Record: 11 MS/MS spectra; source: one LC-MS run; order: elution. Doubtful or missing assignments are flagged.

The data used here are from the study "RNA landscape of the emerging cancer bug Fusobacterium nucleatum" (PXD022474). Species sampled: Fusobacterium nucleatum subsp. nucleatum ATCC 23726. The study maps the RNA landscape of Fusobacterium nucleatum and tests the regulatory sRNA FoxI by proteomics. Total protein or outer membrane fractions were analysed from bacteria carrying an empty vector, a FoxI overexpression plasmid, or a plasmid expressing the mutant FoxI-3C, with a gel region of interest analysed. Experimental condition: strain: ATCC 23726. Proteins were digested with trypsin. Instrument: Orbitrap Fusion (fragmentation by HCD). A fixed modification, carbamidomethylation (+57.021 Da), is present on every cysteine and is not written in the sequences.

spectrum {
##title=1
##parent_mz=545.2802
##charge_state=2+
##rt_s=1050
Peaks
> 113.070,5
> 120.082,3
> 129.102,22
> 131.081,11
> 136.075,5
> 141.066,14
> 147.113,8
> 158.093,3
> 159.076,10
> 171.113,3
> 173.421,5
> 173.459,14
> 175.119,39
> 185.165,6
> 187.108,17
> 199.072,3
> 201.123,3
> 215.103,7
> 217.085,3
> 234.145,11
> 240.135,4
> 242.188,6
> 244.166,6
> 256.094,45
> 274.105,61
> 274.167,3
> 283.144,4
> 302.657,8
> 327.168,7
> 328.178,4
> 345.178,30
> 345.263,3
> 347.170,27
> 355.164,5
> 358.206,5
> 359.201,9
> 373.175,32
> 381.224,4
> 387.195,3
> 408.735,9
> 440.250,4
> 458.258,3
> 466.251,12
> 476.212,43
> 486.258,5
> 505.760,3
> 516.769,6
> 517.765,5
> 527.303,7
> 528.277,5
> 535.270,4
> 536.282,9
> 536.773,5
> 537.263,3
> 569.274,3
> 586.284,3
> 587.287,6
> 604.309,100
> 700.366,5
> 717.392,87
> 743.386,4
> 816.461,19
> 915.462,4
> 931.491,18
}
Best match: GTDVIKEGDR, probability 99%
What each peak is:
  604.309 y5
  717.392 y6
  274.105 b3
  256.094 b3-H2O
  476.212 y4
  175.119 y1
  373.175 b4
  345.178 a4
  347.170 y3
  816.461 y7
  931.491 y8
  187.108 internal DV-CO
  141.066 b2-H2O
  466.251 y8++
  131.081 a2
  159.076 b2
  536.282 precursor-H2O++
  408.735 y7++
  359.201 y6++
  302.657 y5++
  215.103 internal DV
  242.188 internal IK
  516.769 y9++
  587.287 y5-NH3
  355.164 b4-H2O
  700.366 y6-NH3
  486.258 b5
  536.773 precursor-NH3++
  743.386 b7
  217.085 internal TD
  199.072 internal TD-H2O
  158.093 y1-NH3

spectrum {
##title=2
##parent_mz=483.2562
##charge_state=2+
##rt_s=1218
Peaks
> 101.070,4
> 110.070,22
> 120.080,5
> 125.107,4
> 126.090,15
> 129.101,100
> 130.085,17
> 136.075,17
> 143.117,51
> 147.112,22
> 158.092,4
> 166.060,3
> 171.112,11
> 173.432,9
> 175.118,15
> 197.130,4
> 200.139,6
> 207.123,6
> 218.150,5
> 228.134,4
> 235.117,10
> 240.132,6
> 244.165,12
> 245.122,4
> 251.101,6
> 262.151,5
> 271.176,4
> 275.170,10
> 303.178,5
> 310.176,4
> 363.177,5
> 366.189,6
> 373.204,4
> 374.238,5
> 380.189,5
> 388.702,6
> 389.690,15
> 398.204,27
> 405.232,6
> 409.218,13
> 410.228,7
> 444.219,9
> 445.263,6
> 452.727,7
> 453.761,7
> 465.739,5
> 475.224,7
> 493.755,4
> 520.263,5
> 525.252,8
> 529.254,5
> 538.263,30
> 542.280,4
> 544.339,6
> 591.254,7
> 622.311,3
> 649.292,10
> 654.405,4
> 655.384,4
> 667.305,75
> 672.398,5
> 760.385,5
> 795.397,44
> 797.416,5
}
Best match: GIKEEFSR, probability 99%
What each peak is:
  667.305 y5
  143.117 a2
  795.397 y6
  538.263 y4
  398.204 y6++
  389.690 y6-NH3++
  175.118 y1
  409.218 y3
  171.112 b2
  649.292 y5-H2O
  120.080 immonium F
  262.151 y2
  245.122 y2-NH3
  158.092 y1-NH3

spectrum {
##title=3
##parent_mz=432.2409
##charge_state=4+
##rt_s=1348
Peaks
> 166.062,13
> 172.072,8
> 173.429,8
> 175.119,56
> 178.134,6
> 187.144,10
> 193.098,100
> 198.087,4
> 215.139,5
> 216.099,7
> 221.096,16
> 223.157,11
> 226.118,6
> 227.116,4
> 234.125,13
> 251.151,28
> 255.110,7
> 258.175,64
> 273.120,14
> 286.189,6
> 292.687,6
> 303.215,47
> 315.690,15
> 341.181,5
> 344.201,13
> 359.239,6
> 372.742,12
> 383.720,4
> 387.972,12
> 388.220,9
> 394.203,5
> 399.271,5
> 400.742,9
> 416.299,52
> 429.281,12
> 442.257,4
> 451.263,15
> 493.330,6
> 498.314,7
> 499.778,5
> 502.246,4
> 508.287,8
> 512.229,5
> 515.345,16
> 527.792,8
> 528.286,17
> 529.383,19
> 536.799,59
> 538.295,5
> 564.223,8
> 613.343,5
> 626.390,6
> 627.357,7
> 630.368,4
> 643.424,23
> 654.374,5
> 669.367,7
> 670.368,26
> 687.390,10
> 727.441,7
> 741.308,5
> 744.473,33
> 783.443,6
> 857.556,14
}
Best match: LHM[+15.9949]NNDKLTNLLKR, probability 99%
What each peak is:
  175.119 y1
  416.299 y3
  303.215 y2
  744.473 y6
  251.151 b2
  643.424 y5
  529.383 y4
  857.556 y7
  372.742 y6++
  429.281 y7++
  223.157 a2
  727.441 y6-NH3
  286.189 y2-NH3
  493.330 y8++
  626.390 y5-NH3
  512.229 b4
  741.308 b6
  399.271 y3-NH3
  538.295 y13+++

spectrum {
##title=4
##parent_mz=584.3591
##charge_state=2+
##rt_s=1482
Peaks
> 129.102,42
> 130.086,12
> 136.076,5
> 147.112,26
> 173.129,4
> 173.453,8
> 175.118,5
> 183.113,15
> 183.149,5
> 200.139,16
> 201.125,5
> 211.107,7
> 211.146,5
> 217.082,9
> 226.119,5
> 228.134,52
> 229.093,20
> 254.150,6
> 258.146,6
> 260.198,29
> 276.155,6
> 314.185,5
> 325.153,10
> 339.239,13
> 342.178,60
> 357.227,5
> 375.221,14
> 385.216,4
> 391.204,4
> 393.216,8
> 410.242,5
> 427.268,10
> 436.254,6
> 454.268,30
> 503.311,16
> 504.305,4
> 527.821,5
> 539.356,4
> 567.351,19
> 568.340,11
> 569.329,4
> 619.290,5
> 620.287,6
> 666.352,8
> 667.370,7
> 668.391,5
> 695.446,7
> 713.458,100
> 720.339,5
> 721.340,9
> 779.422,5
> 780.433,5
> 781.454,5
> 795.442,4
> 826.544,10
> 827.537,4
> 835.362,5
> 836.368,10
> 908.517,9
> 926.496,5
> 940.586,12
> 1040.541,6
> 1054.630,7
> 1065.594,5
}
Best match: INNIPLKDLK, probability 99%
What each peak is:
  713.458 y6
  342.178 b3
  228.134 b2
  129.102 y1-H2O
  454.268 internal PLKD
  260.198 y2
  147.112 y1
  229.093 internal NN
  567.351 internal PLKDL
  200.139 a2
  503.311 y4
  375.221 y3
  339.239 internal PLK
  940.586 y8
  130.086 y1-NH3
  325.153 b3-NH3
  826.544 y7
  908.517 b8
  1054.630 y9
  211.107 b2-NH3
  695.446 y6-H2O
  357.227 y6++
  211.146 internal IP
  314.185 a3
  183.149 internal IP-CO
  527.821 y9++

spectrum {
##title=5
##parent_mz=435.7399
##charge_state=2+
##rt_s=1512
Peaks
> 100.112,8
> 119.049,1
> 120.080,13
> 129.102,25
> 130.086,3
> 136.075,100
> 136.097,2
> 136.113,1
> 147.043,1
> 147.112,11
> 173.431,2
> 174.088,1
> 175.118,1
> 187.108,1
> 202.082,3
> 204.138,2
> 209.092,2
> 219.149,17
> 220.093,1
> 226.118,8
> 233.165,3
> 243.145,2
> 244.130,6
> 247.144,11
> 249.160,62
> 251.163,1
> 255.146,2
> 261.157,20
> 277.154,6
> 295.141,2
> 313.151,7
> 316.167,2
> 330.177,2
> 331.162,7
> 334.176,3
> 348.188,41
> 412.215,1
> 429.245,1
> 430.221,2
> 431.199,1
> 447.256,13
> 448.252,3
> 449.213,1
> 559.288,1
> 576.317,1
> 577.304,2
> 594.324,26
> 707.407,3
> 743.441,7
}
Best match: YIFVSNK, probability 50%; alternatively YLFVSNK, probability 50%
Leucine and isoleucine cannot be told apart here.
What each peak is (top candidate):
  136.075 immonium Y
  249.160 a2
  348.188 y3
  594.324 y5
  129.102 y1-H2O
  261.157 y2
  219.149 internal FV-CO
  120.080 immonium F
  447.256 y4
  247.144 internal FV
  147.112 y1
  331.162 y3-NH3
  244.130 y2-NH3
  277.154 b2
  707.407 y6
  334.176 internal FVS
  130.086 y1-NH3
  202.082 internal SN
  330.177 y3-H2O
  577.304 y5-NH3
  243.145 y2-H2O
  316.167 internal FVS-H2O
  429.245 y4-H2O
  576.317 y5-H2O
  187.108 internal VS
  174.088 internal SN-CO

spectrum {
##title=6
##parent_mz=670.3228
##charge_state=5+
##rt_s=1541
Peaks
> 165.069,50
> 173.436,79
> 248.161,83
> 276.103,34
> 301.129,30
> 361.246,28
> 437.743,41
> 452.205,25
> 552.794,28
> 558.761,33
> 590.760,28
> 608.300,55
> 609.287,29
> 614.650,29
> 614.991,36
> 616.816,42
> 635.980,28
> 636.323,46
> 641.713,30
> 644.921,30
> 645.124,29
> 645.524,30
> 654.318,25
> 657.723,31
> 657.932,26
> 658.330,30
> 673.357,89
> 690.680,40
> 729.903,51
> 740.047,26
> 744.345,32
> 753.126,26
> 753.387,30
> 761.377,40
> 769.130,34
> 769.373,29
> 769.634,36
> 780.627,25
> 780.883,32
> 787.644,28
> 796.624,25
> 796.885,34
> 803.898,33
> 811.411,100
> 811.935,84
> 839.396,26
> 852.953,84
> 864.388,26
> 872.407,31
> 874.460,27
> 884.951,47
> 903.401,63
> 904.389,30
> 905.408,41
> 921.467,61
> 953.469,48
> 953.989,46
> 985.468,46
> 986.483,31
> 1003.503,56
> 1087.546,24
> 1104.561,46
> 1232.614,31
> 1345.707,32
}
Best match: M[+15.9949]QLREDNYNVYHM[+15.9949]YIIQTENRNELTK, probability 99%
What each peak is:
  673.357 y11++
  852.953 y14-CH4SO++
  248.161 y2
  903.401 b7
  1003.503 y8
  608.300 y10-NH3++
  729.903 y12++
  953.469 y15++
  884.951 y14++
  1104.561 y9
  616.816 y10++
  437.743 y7++
  761.377 y18+++
  276.103 b2
  1345.707 y11
  1232.614 y10
  986.483 y8-NH3
  590.760 b9++
  635.980 y15+++
  361.246 y3
  552.794 y9++
  874.460 y7
  452.205 b7++
  1087.546 y9-NH3

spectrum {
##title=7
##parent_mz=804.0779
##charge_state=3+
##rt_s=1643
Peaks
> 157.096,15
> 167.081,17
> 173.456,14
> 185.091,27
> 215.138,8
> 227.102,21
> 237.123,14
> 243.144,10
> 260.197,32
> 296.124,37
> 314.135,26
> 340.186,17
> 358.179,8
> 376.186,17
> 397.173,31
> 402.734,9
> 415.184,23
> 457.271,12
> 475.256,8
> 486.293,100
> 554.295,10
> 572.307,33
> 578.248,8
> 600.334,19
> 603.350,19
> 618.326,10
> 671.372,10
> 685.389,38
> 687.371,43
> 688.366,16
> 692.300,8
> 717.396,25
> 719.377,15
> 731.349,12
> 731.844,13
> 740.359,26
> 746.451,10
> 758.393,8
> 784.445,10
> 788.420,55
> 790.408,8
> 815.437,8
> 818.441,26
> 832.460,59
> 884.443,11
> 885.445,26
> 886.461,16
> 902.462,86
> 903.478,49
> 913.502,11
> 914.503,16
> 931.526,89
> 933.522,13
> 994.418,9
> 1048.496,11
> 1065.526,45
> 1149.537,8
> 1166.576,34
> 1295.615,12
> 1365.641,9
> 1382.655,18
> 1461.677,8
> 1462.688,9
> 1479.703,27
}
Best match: LTNKDIFVPSETYNTSNPELK, probability 99%
What each peak is:
  486.293 y4
  931.526 b8
  902.462 y8
  832.460 b7
  788.420 y7
  1065.526 y9
  687.371 y6
  685.389 b6
  296.124 internal PSE-H2O
  1166.576 y10
  572.307 b5
  260.197 y2
  1479.703 y13
  185.091 internal PS
  885.445 y8-NH3
  314.135 internal PSE
  740.359 y13++
  415.184 internal PSET
  227.102 internal PE
  600.334 y5
  1382.655 y12
  167.081 internal PS-H2O
  340.186 internal PEL
  376.186 internal DIF
  914.503 b8-NH3
  157.096 internal PS-CO
  731.844 y13-NH3++
  731.349 y13-H2O++
  1295.615 y11
  884.443 y8-H2O
  1048.496 y9-NH3
  554.295 b5-H2O
  243.144 internal NK
  1462.688 y13-NH3
  1365.641 y12-NH3
  578.248 internal PSETY
  815.437 b7-NH3
  1149.537 y10-NH3
  1461.677 y13-H2O
  475.256 internal DIFV
  215.138 b2

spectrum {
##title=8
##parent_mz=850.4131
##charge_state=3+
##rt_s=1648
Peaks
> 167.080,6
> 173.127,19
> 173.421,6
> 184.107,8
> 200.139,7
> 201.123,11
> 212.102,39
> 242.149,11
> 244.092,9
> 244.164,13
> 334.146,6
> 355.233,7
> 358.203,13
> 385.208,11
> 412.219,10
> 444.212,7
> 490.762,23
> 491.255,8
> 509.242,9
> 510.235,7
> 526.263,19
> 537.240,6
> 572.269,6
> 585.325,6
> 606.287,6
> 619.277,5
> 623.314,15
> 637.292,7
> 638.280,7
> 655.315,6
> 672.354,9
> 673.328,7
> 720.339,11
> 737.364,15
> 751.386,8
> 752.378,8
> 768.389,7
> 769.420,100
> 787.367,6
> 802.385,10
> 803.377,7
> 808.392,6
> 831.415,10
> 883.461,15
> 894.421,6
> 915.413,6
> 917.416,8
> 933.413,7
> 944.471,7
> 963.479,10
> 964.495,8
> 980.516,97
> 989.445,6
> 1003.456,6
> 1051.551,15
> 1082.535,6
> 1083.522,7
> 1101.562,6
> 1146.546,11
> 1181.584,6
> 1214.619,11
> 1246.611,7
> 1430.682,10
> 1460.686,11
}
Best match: SLDEGATLM[+15.9949]SVNTYAPNPSNINPK, probability 60%; alternatively SLNEGATLM[+15.9949]SVNTYAPNPSNINPK selected as M+1, probability 25%
The fragments do not clearly separate these candidates.
What each peak is (top candidate):
  769.420 y7
  980.516 y9
  212.102 internal PN
  490.762 y9++
  173.127 a2
  526.263 internal PSNIN
  1051.551 y10
  883.461 y8
  623.314 internal PNPSNI
  244.164 y2
  358.203 y3
  1214.619 y11
  385.208 y7++
  201.123 b2
  963.479 y9-NH3
  412.219 internal PSNI
  184.107 internal PN-CO
  1003.456 b10-H2O
  585.325 y5
  808.392 y15++

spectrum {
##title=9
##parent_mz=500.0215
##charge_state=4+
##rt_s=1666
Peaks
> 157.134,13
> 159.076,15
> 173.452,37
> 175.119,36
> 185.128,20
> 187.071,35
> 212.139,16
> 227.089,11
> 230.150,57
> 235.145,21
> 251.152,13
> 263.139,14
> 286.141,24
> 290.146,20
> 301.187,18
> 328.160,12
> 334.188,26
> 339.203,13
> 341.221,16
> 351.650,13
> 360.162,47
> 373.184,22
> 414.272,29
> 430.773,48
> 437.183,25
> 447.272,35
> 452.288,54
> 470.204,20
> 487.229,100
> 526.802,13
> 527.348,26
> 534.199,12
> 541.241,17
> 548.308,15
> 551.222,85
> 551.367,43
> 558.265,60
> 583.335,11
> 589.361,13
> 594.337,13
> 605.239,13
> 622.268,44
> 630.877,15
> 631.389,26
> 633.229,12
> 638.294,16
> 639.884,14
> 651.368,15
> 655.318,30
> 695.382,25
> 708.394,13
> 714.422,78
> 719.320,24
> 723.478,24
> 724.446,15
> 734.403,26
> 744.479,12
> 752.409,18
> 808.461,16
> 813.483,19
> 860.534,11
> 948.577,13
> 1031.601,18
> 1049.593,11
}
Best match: TKAIIPVHIFGTPANM[+15.9949]DR, probability 99%
What each peak is:
  487.229 y4-CH4SO
  551.222 y4
  558.265 y5-CH4SO
  230.150 b2
  430.773 b8++
  360.162 y6++
  622.268 y5
  175.119 y1
  447.272 internal IPVH
  655.318 y6-CH4SO
  414.272 b4
  527.348 b5
  334.188 internal PVH
  437.183 y3
  719.320 y6
  723.478 b7
  373.184 y3-CH4SO
  290.146 y2
  301.187 b3
  212.139 b2-H2O
  630.877 b12-H2O++
  639.884 b12++
  594.337 internal PVHIF
  351.650 y6-NH3++
  605.239 y5-NH3
  589.361 b11++
  534.199 y4-NH3
  328.160 y6-CH4SO++
  860.534 b8

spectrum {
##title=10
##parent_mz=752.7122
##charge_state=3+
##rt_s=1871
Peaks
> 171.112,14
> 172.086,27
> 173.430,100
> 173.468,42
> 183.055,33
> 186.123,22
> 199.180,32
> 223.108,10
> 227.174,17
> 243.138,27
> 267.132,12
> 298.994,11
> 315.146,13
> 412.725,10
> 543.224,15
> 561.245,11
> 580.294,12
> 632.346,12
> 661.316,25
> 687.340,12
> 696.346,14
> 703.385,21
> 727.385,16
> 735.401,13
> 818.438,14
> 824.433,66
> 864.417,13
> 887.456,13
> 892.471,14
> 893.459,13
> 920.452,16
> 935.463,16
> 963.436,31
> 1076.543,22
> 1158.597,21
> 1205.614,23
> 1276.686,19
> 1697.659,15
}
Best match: NKTVEDFEIEVQPGNYFVK, probability 90%
What each peak is:
  824.433 y7
  963.436 b8
  1076.543 b9
  1276.686 y11-NH3
  935.463 y8-NH3
  727.385 y6
  687.340 b6
  412.725 y7++

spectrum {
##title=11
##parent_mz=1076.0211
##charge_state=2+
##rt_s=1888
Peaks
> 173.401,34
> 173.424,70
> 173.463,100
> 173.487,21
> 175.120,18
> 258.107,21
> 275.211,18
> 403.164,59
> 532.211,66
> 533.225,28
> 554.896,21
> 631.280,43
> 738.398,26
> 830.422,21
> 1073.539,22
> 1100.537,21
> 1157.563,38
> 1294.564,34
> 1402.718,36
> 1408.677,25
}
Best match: [-17.0265]-QYGAEVILHGDVYDDAFKK, probability 90%
What each peak is:
  532.211 b5
  403.164 b4
  631.280 b6
  1157.563 y10
  1100.537 y9
  275.211 y2